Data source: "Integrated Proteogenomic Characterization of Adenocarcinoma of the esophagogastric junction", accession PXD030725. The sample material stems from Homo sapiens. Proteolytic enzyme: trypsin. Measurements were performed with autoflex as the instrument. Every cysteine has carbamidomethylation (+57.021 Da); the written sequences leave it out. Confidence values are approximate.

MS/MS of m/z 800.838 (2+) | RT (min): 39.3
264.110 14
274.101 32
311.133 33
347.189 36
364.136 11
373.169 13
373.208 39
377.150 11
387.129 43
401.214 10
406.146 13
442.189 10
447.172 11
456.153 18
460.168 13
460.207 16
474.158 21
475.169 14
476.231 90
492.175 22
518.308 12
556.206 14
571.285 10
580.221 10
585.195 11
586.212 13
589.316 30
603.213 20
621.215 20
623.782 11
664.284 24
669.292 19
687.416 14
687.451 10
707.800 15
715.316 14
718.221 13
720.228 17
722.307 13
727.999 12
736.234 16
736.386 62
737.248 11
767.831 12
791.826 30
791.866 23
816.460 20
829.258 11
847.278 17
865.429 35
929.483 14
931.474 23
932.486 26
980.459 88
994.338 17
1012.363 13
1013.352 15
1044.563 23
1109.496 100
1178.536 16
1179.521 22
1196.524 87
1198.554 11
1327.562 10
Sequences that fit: {"EGSMSEDEFIEEAK": "99%"}
Modifications: none
Monoisotopic mass: 1599.6610 Da
Intensity explained: 57%
Backbone bonds with an ion: 10 of 13
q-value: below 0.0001
Organism: Homo sapiens
Neutral mass: 1599.661 Da
Order taken from the database: E1-G2, E12-K14
Peak assignments: 1109.496 y9 | 476.231 y4 | 980.459 y8 | 1196.524 y10 | 736.386 y6 | 387.129 b4-H2O | 347.189 y3 | 865.429 y7 | 274.101 b3 | 589.316 y5 | 791.826 precursor-H2O^2 | 664.284 y11^2 | 492.175 b5 | 474.158 b5-H2O | 603.213 b6-H2O | 621.215 b6 | 994.338 b9-H2O | 847.278 b8-H2O | 736.234 b7 | 707.800 y12^2 | 718.221 b7-H2O | 1012.363 b9 | 1327.562 y11